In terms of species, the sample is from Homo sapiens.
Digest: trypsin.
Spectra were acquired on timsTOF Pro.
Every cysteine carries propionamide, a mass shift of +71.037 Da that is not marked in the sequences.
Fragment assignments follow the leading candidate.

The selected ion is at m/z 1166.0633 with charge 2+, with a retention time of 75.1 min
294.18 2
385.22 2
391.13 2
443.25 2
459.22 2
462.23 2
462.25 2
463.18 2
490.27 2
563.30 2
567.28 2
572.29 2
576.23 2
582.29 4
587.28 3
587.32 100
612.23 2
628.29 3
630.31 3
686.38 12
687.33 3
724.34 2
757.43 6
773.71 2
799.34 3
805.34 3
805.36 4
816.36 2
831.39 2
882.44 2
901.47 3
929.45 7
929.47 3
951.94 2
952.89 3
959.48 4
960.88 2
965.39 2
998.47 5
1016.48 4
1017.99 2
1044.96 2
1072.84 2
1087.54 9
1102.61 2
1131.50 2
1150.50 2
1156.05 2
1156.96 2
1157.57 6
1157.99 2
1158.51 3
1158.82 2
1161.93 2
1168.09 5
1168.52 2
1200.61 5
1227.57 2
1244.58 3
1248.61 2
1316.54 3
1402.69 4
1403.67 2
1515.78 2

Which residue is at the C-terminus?
That is arginine (R).

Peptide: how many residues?
Residues: 21.

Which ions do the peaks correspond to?
y4 490.27 | y5 587.32 | y6 686.38 | y7 757.43 | y9 959.48 | y10 1087.54 | y11 1200.61 | y13 1402.69 | y14 1515.78 | b4 443.25 | b5 572.29 | b6 687.33 | b7 816.36 | b8 929.45 | b9 1016.48 | b10 1131.50 | b11 1244.58 | y3-H2O 385.22 | b9-H2O 998.47 | parent-NH3^2 1157.57

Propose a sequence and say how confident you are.
LLDTEDELSDIQSDAVPSEVR
Assignment confidence: very strong

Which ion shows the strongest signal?
m/z 587.32 is y5: the last 5 residues (PSEVR), charge 1+.

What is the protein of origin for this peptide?
Dual specificity calcium/calmodulin-dependent 3',5'-cyclic nucleotide phosphodiesterase 1C (PDE1C, Q14123), residues 83 to 103.

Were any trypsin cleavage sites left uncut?
The peptide contains none.